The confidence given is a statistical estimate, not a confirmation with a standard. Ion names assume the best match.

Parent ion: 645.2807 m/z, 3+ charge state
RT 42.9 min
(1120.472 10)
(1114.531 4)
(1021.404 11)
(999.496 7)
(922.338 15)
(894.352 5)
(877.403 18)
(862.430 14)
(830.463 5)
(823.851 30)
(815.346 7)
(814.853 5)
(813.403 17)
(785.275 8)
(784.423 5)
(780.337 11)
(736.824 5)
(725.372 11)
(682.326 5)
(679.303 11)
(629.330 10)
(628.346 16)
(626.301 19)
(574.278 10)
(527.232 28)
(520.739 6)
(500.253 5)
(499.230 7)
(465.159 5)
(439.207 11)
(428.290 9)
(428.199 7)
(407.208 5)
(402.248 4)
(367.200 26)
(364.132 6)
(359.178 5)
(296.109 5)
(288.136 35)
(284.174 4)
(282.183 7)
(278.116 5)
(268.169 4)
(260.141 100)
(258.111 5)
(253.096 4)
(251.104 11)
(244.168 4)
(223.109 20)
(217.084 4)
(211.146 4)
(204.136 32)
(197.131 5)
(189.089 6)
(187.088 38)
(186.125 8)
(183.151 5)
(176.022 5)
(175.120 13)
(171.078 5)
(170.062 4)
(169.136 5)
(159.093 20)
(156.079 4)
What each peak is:
204.136  y2 +GK
367.200  y3 +Y
527.232  y4 +C(cam)
626.301  y5 +V
725.372  y6 +V
862.430  y7 +H
999.496  y8 +H
500.253  y8++
1114.531  y9 +D
679.303  y11++ +NE
736.824  y12++ +D
780.337  y13++ +S
823.851  y14++ +S
288.136  b2 +TW
894.352  b15++
186.125  y2-H2O
814.853  y14-H2O++
815.346  y14-NH3++
260.141  a2
253.096  int. DH
359.178  int. VVC(cam)
159.093  imm(W)
Best match: TWSSDNEDHHVVC(cam)YGK, 99%
Modified residues: carbamidomethylation on C13
Formula: C82H116N24O29S
Theoretical neutral mass: 1932.8061 Da
Matched intensity: 53%
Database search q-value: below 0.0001
Protein: Uncharacterized protein (A0A8R2R7P3)
Location: 38-53
Order not fixed by the main ion series: T1-W2, N6-E7

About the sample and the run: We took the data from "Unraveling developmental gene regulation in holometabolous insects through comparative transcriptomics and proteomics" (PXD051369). Sample origin: Bombyx mori. Proteins were cut into peptides with trypsin. The mass spectrometer used was Orbitrap Exploris 480, with HCD as the fragmentation method.